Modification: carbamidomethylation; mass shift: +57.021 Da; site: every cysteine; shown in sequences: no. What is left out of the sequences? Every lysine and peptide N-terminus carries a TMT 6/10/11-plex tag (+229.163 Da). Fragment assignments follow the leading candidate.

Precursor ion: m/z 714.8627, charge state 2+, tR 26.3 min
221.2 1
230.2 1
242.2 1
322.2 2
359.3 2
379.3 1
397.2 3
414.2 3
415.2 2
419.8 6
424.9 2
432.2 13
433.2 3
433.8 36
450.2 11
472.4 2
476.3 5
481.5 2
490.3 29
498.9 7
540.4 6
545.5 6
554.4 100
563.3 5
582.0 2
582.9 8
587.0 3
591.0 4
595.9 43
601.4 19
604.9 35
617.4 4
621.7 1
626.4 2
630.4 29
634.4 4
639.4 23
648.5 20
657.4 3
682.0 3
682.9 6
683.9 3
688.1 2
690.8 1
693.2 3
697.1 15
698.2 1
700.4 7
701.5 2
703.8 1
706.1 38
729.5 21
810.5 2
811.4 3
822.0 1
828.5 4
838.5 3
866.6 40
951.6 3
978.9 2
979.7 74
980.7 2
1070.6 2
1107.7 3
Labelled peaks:
221.2	y2
322.2	y3
450.2	y4
563.3	y5
700.4	y6
828.5	y7
359.3	b1
472.4	b2
601.4	b3
729.5	b4
866.6	b5
433.8	b5^2
979.7	b6
490.3	b6^2
1107.7	b7
554.4	b7^2
604.9	b8^2
648.5	b9^2
432.2	y4-H2O
810.5	y7-H2O
811.4	y7-NH3
639.4	b9-H2O^2
838.5	a5
951.6	a6
706.1	parent-H2O^2
980.7	b6 isotope
Proposed sequence: ELEQHIQTSD (99%)
Molecular formula: C57[13C]4H98N15[15N]O23
Precursor error: +0.9 ppm
Matched intensity: 72%
Protein: Ubiquitin carboxyl-terminal hydrolase 47 (USP47, Q96K76)
Protein positions: 925-934
Taxon: Homo sapiens
Neutral mass: 1427.711 Da
Specificity: one end was not made by the enzyme
Stretches of unproven order: none

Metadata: Sample species: Homo sapiens. The sample: run type: fraction series; strain: Jurkat; material: cells; health: T-cell acute lymphoblastic leukemia cell line; time: 4 hours; tmt channels: vehicle (DMSO) x3, ALV1 1 µM, ALV2 1 µM; fraction: 11. Proteolytic enzyme: trypsin. Which instrument and fragmentation? Orbitrap Fusion Lumos and CID. Fragments were measured at unit resolution, so match them within 0.5 m/z.